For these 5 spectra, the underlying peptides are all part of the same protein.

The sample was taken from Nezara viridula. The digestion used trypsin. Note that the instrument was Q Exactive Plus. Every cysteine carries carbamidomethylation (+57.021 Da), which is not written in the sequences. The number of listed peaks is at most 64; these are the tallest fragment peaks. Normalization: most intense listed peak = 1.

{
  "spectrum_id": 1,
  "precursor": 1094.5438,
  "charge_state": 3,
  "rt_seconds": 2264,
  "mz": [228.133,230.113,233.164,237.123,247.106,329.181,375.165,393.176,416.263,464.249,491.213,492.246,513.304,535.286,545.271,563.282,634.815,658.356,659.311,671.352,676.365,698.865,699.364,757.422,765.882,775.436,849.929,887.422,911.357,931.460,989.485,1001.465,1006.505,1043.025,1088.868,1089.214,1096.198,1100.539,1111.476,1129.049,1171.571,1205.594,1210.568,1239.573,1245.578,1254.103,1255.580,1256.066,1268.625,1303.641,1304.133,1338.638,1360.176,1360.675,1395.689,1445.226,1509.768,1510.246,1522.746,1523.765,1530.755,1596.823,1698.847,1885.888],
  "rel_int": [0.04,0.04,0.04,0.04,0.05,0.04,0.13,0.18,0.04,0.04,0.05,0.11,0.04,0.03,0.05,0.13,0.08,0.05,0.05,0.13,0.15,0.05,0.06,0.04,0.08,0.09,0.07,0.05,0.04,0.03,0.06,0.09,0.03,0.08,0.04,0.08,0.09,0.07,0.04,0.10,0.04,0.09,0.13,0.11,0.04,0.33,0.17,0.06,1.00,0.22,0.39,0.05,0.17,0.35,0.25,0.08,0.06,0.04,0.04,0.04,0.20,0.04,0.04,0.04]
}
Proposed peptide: YTQVALVSYGDKECASLKPAVNTDVYAYR
ID confidence: 99%
Fragment ions: [(1268.625, "y11"), (1304.133, "y23^2+ iso1"), (1360.675, "y24^2+ iso1"), (1254.103, "y22^2+"), (1395.689, "y25^2+"), (1303.641, "y23^2+"), (393.176, "b3"), (1360.176, "y24^2+"), (676.365, "b6"), (375.165, "b3-H2O"), (563.282, "b5"), (671.352, "y5"), (1210.568, "y21^2+"), (492.246, "b4"), (1129.049, "y20^2+"), (775.436, "b7"), (1001.465, "y8"), (1043.025, "y18^2+"), (1445.226, "y26^2+"), (634.815, "y11^2+"), (1100.539, "y9"), (699.364, "y12^2+ iso1"), (698.865, "y12^2+"), (545.271, "b5-H2O"), (247.106, "b2-H2O"), (658.356, "b6-H2O"), (887.422, "y7"), (1245.578, "y22-NH3^2+"), (464.249, "a4"), (329.181, "int(TQV)"), (757.422, "b7-H2O"), (237.123, "a2"), (228.133, "int(QV)"), (1885.888, "b17"), (1596.823, "y14"), (1088.868, "precursor-NH3^3+"), (230.113, "int(TQ)"), (1171.571, "y10"), (535.286, "a5"), (1006.505, "y27^3+")]

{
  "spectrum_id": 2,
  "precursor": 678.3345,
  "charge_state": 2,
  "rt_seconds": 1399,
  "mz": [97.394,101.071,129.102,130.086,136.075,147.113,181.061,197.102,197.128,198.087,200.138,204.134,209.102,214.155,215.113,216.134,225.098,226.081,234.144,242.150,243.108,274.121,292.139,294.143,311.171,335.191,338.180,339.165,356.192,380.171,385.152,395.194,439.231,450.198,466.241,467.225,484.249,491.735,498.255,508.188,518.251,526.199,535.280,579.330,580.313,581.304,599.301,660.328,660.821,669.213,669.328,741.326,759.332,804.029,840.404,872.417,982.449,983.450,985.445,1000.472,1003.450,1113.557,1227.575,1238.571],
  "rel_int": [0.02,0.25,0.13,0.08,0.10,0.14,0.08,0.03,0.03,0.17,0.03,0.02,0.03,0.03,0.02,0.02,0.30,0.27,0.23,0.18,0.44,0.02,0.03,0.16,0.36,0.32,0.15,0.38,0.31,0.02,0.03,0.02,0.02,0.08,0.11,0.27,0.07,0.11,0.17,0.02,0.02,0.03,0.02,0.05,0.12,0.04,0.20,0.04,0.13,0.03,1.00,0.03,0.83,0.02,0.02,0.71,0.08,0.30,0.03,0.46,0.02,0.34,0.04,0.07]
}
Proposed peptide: QNIQICTYTSK
ID confidence: 99%
Fragment ions: [(669.328, "precursor-H2O^2+"), (759.332, "y6"), (872.417, "y7"), (1000.472, "y8"), (243.108, "b2"), (339.165, "b3-NH3"), (1113.557, "y9"), (335.191, "y3"), (356.192, "b3"), (225.098, "b2-H2O"), (983.450, "y8-NH3"), (226.081, "b2-NH3"), (467.225, "b4-NH3"), (101.071, "a1"), (234.144, "y2"), (599.301, "y5"), (242.150, "int(IQ)"), (498.255, "y4"), (338.180, "b3-H2O"), (147.113, "y1"), (129.102, "y1-H2O"), (580.313, "b5-NH3"), (466.241, "b4-H2O"), (491.735, "y8-H2O^2+"), (136.075, "Y immonium"), (130.086, "y1-NH3"), (484.249, "b4"), (741.326, "y6-H2O"), (214.155, "int(IQ-CO)"), (526.199, "int(CTYT)"), (840.404, "b7-H2O"), (215.113, "a2"), (380.171, "y6^2+"), (274.121, "int(IC)"), (216.134, "y2-H2O")]

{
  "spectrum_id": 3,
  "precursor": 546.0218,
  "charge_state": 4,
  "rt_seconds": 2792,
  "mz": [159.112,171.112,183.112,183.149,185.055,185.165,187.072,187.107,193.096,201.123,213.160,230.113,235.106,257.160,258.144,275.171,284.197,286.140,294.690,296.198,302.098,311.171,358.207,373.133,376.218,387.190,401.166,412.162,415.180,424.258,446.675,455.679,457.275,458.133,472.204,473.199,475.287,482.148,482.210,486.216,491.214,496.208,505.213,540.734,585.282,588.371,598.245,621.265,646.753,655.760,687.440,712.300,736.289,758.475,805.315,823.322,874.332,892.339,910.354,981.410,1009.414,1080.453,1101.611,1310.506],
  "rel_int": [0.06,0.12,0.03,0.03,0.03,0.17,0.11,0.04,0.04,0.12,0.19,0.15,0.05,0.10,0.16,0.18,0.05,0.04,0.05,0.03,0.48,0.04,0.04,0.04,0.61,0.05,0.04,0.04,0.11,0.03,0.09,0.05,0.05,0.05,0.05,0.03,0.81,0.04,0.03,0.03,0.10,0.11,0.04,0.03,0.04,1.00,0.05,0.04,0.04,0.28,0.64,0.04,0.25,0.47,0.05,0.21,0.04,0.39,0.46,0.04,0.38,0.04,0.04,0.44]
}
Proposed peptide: GYRDEDSSVADDIAVLVTQK
ID confidence: 99%
Fragment ions: [(588.371, "y5"), (475.287, "y4"), (687.440, "y6"), (376.218, "y3"), (302.098, "int(ADD)"), (758.475, "y7"), (910.354, "b8"), (1310.506, "b12"), (892.339, "b8-H2O"), (1009.414, "b9"), (655.760, "b12^2+"), (736.289, "b6"), (823.322, "b7"), (213.160, "int(VL)"), (275.171, "y2"), (185.165, "int(VL-CO)"), (258.144, "y2-NH3"), (230.113, "int(TQ)"), (201.123, "int(VT)"), (171.112, "int(VA)"), (496.208, "b9-H2O^2+"), (187.072, "int(AD)"), (415.180, "int(ADDI)"), (257.160, "y2-H2O"), (446.675, "b8-H2O^2+"), (159.112, "int(SV-CO)"), (294.690, "y5^2+"), (805.315, "b7-H2O"), (457.275, "y4-H2O"), (284.197, "int(IAV)"), (598.245, "b11^2+"), (455.679, "b8^2+"), (412.162, "b7^2+"), (505.213, "b9^2+"), (712.300, "b13^2+"), (401.166, "int(VADD)"), (286.140, "int(VAD)"), (1080.453, "b10"), (187.107, "int(SV)"), (1101.611, "y10"), (193.096, "a2"), (646.753, "b12-H2O^2+"), (358.207, "y3-H2O"), (621.265, "b5"), (540.734, "b10^2+"), (183.112, "int(VT-H2O)")]

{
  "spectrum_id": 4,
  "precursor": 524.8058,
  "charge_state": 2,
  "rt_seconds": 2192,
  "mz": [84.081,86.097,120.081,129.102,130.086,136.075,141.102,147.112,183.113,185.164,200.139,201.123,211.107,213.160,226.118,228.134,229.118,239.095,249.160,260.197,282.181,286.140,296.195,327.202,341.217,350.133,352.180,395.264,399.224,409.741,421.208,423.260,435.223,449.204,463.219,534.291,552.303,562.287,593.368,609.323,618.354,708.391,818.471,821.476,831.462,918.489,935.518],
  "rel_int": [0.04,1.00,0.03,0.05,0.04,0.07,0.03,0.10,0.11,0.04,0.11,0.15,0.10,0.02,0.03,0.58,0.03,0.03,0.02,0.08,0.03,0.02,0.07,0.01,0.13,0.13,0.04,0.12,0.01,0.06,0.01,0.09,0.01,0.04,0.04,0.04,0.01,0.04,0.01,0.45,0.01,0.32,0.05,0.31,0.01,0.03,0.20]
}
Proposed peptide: INLVGEYIK
ID confidence: 99%
Fragment ions: [(86.097, "L/I immonium"), (228.134, "b2"), (609.323, "y5"), (708.391, "y6"), (821.476, "y7"), (935.518, "y8"), (341.217, "b3"), (350.133, "int(GEY)"), (200.139, "a2"), (211.107, "b2-NH3"), (147.112, "y1"), (423.260, "y3"), (260.197, "y2"), (136.075, "Y immonium"), (129.102, "y1-H2O"), (449.204, "int(VGEY)"), (463.219, "int(GEYI)"), (185.164, "int(LV-CO)"), (84.081, "K-NH3 immonium"), (534.291, "y4-H2O"), (130.086, "y1-NH3"), (918.489, "y8-NH3"), (286.140, "int(VGE)"), (213.160, "int(LV)"), (327.202, "int(NLV)"), (399.224, "int(LVGE)"), (552.303, "y4")]

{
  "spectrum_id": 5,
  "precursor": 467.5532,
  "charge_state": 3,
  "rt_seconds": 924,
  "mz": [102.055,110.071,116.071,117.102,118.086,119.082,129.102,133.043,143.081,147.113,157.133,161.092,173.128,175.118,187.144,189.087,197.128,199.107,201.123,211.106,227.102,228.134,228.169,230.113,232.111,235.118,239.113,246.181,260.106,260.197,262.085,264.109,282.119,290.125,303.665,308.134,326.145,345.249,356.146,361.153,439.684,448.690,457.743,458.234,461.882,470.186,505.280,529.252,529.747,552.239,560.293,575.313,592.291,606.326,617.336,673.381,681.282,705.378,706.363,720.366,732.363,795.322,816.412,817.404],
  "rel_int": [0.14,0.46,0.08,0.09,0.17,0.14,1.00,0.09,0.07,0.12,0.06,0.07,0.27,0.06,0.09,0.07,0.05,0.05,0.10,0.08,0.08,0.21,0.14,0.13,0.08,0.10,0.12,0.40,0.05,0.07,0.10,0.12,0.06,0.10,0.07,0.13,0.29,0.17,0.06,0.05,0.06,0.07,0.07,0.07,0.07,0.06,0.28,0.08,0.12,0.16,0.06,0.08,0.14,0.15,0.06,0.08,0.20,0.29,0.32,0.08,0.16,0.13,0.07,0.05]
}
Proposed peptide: STHPEENTCVKV
ID confidence: 99%
Fragment ions: [(110.071, "H immonium"), (246.181, "y2"), (326.145, "b3"), (505.280, "y4"), (173.128, "y3^2+"), (681.282, "b6"), (118.086, "y1"), (345.249, "y3"), (552.239, "b5"), (606.326, "y5"), (102.055, "E immonium"), (228.169, "y2-H2O"), (795.322, "b7"), (308.134, "b3-H2O"), (529.747, "y9-NH3^2+"), (239.113, "int(TH)"), (235.118, "int(HP)"), (262.085, "int(TC)"), (133.043, "C(cam) immonium"), (227.102, "int(PE)"), (232.111, "int(CV-CO)"), (529.252, "y9-H2O^2+"), (720.366, "y6"), (448.690, "b8^2+"), (461.882, "precursor-NH3^3+"), (161.092, "a2"), (303.665, "y5^2+"), (189.087, "b2"), (356.146, "int(PEE)"), (439.684, "b8-H2O^2+"), (470.186, "int(PEEN)"), (199.107, "int(PE-CO)"), (260.106, "int(CV)"), (361.153, "int(TCV)")]

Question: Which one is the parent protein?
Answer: Peptidase S1 domain-containing protein (NEZAVI_LOCUS10084, A0A9P0HFL5).

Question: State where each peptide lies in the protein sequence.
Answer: GYRDEDSSVADDIAVLVTQK (108-127), INLVGEYIK (145-153), QNIQICTYTSK (194-204), YTQVALVSYGDKECASLKPAVNTDVYAYR (226-254), STHPEENTCVKV (263-274).

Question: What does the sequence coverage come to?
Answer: 81 of the 274 residues, or 30%.